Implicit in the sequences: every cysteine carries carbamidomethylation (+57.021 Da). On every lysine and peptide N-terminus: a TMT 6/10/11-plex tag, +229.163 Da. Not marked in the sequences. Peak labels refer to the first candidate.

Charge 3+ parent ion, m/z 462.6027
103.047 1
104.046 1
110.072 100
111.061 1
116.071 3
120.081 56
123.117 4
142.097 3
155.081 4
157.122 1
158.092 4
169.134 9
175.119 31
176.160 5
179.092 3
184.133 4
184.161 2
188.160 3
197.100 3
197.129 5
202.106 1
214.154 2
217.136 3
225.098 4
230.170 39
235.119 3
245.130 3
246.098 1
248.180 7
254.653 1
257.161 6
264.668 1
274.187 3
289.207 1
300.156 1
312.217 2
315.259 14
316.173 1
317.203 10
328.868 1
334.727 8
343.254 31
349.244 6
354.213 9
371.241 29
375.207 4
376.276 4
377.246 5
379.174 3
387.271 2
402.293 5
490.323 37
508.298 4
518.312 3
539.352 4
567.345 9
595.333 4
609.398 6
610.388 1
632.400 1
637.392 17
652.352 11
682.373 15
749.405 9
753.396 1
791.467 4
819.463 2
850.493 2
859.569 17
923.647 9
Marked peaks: 110.07 (immonium H), 120.08 (immonium F), 155.08 (int. PG), 158.09 (y1-17), 169.13 (int. PV-28), 175.12 (y1), 197.13 (int. PV), 225.10 (int. SH), 230.17 (whole tag), 235.12 (int. HP), 245.13 (int. FP), 254.65 (y4^2), 257.16 (y2-17), 274.19 (y2), 315.26 (a1), 343.25 (b1), 354.21 (y3-17), 371.24 (y3), 375.21 (y7^2), 379.17 (int. PGSH), 490.32 (b2), 508.30 (y4), 595.33 (y5), 609.40 (a3), 637.39 (b3), 652.35 (y6), 749.41 (y7), 791.47 (b5)
Proposed peptides:
1. IFFPGSHPVR | 99%
Theoretical neutral mass: 1384.7818 Da | Matched intensity: 73% | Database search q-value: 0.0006 | Protein's organism: Homo sapiens | Measured neutral mass: 1384.786 Da | Order not fixed by the main ion series: none

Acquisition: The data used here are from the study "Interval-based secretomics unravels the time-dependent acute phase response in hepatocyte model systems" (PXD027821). Source species: Homo sapiens. Secretomes dried, processed by SP3, digested with trypsin/LysC, TMT-labelled, pooled, high-pH reversed-phase fractionated into 8 fractions; nanoLC C18 50 cm, DDA on Q Exactive Plus or Orbitrap Fusion Lumos. Conditions of this sample: material: secretome (cell culture supernatant). Proteolytic enzyme: trypsin.